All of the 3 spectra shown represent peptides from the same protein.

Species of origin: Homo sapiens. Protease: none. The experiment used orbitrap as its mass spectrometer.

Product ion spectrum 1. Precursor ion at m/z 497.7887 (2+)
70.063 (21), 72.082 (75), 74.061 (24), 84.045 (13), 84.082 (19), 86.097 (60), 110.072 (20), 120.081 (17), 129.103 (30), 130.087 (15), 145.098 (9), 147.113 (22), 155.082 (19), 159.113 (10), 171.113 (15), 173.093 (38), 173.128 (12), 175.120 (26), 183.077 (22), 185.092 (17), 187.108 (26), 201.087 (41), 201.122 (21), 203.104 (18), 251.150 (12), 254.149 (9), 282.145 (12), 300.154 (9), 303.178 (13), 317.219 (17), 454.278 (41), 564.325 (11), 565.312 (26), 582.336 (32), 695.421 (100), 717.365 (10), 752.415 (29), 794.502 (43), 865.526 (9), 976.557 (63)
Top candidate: EAVLQHGLK - 99%
Peaks accounted for: imm. V = 72.082 | imm. E-H2O = 84.045 | imm. K-NH3 = 84.082 | imm. L/I = 86.097 | imm. H = 110.072 | y1-H2O = 129.103 | y1-NH3 = 130.087 | y1 = 147.113 | internal-AV = 171.113 | a2 = 173.093 | b2-H2O = 183.077 | b2 = 201.087 | b3-H2O = 282.145 | b3 = 300.154 | y3 = 317.219 | y4 = 454.278 | y5-NH3 = 565.312 | y5 = 582.336 | y6 = 695.421 | b7-H2O = 717.365 | y8 = 865.526

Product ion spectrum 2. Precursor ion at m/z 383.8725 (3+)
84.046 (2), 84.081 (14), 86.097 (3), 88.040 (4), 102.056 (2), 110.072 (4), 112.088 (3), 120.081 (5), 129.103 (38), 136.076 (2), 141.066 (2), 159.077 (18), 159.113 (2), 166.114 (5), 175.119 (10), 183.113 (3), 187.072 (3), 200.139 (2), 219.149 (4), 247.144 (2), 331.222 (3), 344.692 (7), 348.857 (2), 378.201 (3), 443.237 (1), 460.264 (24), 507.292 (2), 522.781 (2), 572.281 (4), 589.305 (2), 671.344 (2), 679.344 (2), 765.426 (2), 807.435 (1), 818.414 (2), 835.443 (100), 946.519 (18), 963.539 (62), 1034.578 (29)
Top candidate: DAKFVEERR - 99%
Peaks accounted for: imm. E-H2O = 84.046 | imm. K-NH3 = 84.081 | a1 = 88.040 | imm. E = 102.056 | imm. R-NH3 = 112.088 | imm. F = 120.081 | a2 = 159.077 | y2^2 = 166.114 | y1 = 175.119 | b2 = 187.072 | internal-AK = 200.139 | internal-FV-CO = 219.149 | internal-FV = 247.144 | y2 = 331.222 | y5^2 = 344.692 | precursor-NH3^3 = 378.201 | y3-NH3 = 443.237 | y3 = 460.264 | y4-NH3 = 572.281 | y4 = 589.305 | y5-NH3 = 671.344 | y6-NH3 = 818.414 | y6 = 835.443 | y7-NH3 = 946.519 | y7 = 963.539 | y8 = 1034.578

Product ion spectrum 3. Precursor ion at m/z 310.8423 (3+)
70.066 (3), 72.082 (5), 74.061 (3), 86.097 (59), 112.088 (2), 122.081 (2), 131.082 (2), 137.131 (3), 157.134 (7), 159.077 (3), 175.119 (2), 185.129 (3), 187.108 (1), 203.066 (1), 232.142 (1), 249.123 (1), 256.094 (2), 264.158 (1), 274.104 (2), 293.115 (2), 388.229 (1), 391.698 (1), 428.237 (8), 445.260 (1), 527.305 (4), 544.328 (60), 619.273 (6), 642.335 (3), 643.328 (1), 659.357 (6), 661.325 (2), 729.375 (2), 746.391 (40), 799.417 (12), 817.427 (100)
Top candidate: IASDVGRGR - 99%
Peaks accounted for: imm. V = 72.082 | imm. L/I = 86.097 | imm. R-NH3 = 112.088 | internal-AS-CO = 131.082 | a2 = 157.134 | internal-AS = 159.077 | y1 = 175.119 | b2 = 185.129 | internal-SD = 203.066 | y2 = 232.142 | internal-ASD-H2O = 256.094 | y5-NH3^2 = 264.158 | internal-ASD = 274.104 | y4-NH3 = 428.237 | y4 = 445.260 | y5-NH3 = 527.305 | y5 = 544.328 | y6-NH3 = 642.335 | y6 = 659.357 | y7 = 746.391 | y8-H2O = 799.417 | y8 = 817.427

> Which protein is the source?
Sorting nexin-29 (SNX29, Q8TEQ0).

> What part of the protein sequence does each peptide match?
EAVLQHGLK (50-58), IASDVGRGR (108-116), DAKFVEERR (727-735).

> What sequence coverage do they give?
The coverage comes to 27 of 813 residues, or 3%.